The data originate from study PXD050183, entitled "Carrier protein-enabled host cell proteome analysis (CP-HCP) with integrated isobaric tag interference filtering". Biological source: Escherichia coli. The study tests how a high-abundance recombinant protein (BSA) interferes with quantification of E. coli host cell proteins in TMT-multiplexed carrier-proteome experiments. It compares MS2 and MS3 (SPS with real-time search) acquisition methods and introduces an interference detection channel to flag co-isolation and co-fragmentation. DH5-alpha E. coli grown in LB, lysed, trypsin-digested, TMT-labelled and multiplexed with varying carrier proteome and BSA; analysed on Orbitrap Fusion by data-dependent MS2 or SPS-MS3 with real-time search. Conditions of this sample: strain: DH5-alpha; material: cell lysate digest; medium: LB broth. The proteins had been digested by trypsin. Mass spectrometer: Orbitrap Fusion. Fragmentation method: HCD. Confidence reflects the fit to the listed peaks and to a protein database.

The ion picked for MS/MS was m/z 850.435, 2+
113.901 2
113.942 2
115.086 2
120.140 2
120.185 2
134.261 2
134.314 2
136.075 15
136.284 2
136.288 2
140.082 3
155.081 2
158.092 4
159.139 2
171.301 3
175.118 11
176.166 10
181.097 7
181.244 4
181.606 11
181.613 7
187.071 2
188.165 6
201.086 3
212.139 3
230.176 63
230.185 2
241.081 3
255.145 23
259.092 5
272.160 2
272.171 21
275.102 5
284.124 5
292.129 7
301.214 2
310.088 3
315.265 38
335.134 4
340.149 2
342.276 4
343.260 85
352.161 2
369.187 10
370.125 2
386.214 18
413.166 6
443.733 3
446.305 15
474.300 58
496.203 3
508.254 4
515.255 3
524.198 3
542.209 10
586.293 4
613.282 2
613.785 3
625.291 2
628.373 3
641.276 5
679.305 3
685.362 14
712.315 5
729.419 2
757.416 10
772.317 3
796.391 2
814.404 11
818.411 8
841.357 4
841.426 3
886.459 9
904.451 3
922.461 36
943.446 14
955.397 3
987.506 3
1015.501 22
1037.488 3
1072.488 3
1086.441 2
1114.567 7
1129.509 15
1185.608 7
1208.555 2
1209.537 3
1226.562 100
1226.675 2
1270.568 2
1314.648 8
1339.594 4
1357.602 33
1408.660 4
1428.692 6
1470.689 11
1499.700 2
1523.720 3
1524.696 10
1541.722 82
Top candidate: (+229.16)-LMPGEEEVAENPR [99%]
Mods: a TMT 6/10/11-plex tag on the N-terminus; Molecular formula: C69[13C]4H119N18[15N]O25S; Calculated monoisotopic mass: 1698.8450 Da; Explained intensity: 42%; Protein: Ribosomal RNA small subunit methyltransferase H (rsmH, P60391); Position in protein: 287-299; Order not shown by the fragments: none
Assigned peaks:
- 175.118: y1 +R
- 272.171: y2 +P
- 386.214: y3 +N
- 515.255: y4 +E
- 586.293: y5 +A
- 685.362: y6 +V
- 814.404: y7 +E
- 943.446: y8 +E
- 1072.488: y9 +E
- 1129.509: y10 +G
- 1226.562: y11 +P
- 613.785: y11²⁺
- 1357.602: y12 +M
- 679.305: y12²⁺
- 628.373: b4
- 757.416: b5 +E
- 886.459: b6 +E
- 1015.501: b7 +E
- 1114.567: b8 +V
- 1185.608: b9 +A
- 1314.648: b10 +E
- 1428.692: b11 +N
- 158.092: y1-NH3
- 255.145: y2-NH3
- 369.187: y3-NH3
- 796.391: y7-H2O
- 1208.555: y11-H2O
- 1209.537: y11-NH3
- 1339.594: y12-H2O
- 729.419: a5
- 987.506: a7
- 841.426: prec-H2O²⁺
- 155.081: int PG
- 187.071: int GE
- 201.086: int AE
- 241.081: int EE-H2O
- 259.092: int EE
- 284.124: int PGE
- 413.166: int PGEE
- 542.209: int PGEEE
- 641.276: int PGEEEV